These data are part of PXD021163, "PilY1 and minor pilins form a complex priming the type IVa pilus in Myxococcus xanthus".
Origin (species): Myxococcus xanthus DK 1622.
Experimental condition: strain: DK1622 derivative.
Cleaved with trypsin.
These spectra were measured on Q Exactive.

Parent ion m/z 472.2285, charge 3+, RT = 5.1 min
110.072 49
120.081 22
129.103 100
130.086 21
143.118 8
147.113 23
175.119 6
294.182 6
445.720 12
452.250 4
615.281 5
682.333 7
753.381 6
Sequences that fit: {"GKDSHHATEASFK": 0.99}
Chemical formula: C60H91N19O21
Precursor error: -0.0 ppm
Bonds covered: 7 of 12
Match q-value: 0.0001
Order not fixed by the main ion series: G1-K2, D3-H5, T8-E9, A10-S11
Peak assignments:
H immonium 110.072
F immonium 120.081
y1-H2O 129.103
y1-NH3 130.086
y1 147.113
y2 294.182
y8^2 445.720
y4 452.250
y11^2 615.281
y6 682.333
y7 753.381